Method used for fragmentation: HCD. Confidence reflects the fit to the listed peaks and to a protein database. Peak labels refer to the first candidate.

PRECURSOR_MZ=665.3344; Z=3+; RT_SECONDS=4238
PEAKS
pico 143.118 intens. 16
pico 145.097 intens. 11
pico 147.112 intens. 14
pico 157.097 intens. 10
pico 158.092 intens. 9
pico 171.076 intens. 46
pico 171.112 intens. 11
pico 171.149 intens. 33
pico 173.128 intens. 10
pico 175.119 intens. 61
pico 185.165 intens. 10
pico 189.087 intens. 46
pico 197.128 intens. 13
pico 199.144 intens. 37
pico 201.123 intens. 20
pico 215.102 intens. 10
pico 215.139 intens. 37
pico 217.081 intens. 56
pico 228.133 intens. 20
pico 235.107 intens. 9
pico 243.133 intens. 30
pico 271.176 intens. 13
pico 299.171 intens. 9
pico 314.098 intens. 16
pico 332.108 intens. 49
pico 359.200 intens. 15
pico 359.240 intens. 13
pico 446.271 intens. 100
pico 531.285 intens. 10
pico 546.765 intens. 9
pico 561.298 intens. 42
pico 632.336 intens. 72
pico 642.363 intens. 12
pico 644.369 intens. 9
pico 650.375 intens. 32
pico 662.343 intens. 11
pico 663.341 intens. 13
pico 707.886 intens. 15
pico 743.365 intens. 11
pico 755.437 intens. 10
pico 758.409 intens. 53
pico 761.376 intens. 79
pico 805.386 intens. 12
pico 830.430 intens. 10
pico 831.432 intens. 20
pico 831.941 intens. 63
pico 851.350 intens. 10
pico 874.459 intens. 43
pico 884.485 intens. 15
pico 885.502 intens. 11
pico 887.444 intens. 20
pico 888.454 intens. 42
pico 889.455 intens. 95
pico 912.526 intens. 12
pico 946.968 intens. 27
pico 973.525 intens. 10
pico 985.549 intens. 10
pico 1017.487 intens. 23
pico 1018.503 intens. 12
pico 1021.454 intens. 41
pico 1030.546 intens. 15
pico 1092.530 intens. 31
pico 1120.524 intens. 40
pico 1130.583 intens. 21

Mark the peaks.
y1 (175.119) | y3 (359.240) | y4 (446.271) | y5 (561.298) | y6 (632.336) | y7 (761.376) | y8 (874.459) | y9 (973.525) | y10 (1030.546) | y12(2+) (650.375) | y13(2+) (707.886) | y14(2+) (758.409) | y15(2+) (831.941) | y16(2+) (889.455) | y17(2+) (946.968) | b2 (217.081) | b3 (332.108) | b7 (851.350) | b9 (1021.454) | b10 (1120.524) | y1-NH3 (158.092) | y2-NH3 (271.176) | y7-H2O (743.365) | b3-H2O (314.098) | a2 (189.087) | a10 (1092.530) | internal-LG-CO (143.118) | internal-GV (157.097) | internal-LG (171.112) | internal-LE-CO (215.139) | internal-LE (243.133)

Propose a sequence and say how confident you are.
TDDFTDRLGVLEADSAIR - fairly confident, 90%

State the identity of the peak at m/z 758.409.
The ion observed at m/z 758.409 is y14(2+). It represents the last 14 residues (TDRLGVLEADSAIR), charge 2+.